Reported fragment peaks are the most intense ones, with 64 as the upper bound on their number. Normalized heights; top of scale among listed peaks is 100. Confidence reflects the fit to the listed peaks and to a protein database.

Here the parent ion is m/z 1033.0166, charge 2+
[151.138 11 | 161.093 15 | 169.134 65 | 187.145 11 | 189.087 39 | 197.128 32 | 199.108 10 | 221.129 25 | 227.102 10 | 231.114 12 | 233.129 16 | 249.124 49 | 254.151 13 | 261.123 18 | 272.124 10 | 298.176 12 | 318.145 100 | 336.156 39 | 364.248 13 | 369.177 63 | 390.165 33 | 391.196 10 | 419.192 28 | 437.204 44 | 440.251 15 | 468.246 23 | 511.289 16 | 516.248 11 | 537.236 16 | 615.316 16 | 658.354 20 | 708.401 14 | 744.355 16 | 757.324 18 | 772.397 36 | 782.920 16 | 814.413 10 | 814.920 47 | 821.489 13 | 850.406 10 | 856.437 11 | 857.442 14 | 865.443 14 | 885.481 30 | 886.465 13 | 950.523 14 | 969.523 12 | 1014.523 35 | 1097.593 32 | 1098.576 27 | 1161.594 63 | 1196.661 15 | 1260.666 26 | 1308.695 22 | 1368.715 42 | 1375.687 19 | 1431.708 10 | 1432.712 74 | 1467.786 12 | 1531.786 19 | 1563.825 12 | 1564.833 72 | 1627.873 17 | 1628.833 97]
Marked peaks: {"y_1": 151.138, "y_3": 364.248, "y_4": 511.289, "y_5": 658.354, "y_6": 772.397, "y_7": 885.481, "y_8": 1014.523, "y_9": 1161.594, "y_10": 1260.666, "y_11": 1375.687, "y_12": 1432.712, "y_13": 1531.786, "y_14": 1628.833, "y_14++": 814.920, "y_15++": 865.443, "b_2": 189.087, "b_3": 336.156, "b_4": 437.204, "y_6-CH4SO": 708.401, "y_7-CH4SO": 821.489, "y_8-CH4SO": 950.523, "y_9-CH4SO": 1097.593, "y_10-CH4SO": 1196.661, "y_12-CH4SO": 1368.715, "y_13-CH4SO": 1467.786, "y_14-CH4SO": 1564.833, "y_14-CH4SO++": 782.920, "y_15-H2O++": 856.437, "b_3-H2O": 318.145, "b_4-H2O": 419.192, "b_5-H2O": 516.248, "b_6-H2O": 615.316, "a_2": 161.093, "internal PV-CO": 169.134, "internal PV": 197.128, "internal TP": 199.108, "internal FT-CO": 221.129, "internal FT-H2O": 231.114, "internal FT": 249.124, "internal PVG": 254.151, "internal VGD": 272.124, "internal TPV": 298.176, "internal PVGD": 369.177, "internal PVGDV": 468.246}
Suggested sequence: TSFTPVGDVFELNFM(+15.99)NVK(+4.03) - secure
Elemental formula: C94H137[2H]4N21O29S
Calculated mass: 2064.0176 Da
Precursor error: +0.5 ppm
Share of listed intensity explained: 82%
Protein match: Dolichyl-diphosphooligosaccharide--protein glycosyltransferase subunit 2 (RPN2, P04844)
Protein positions: 323-340
Organism: Homo sapiens
Order taken from the database: T1-S2, N16-V17

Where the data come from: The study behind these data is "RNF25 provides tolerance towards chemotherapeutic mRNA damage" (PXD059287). In terms of species, the sample is from Homo sapiens. The sample: strain: HAP1; material: cells; dose: 5 µM; time: 4 hours; extract: diGly (ubiquitin remnant) peptide enrichment. The protease here was trypsin. Instrument = Q Exactive Plus; fragmentation = HCD.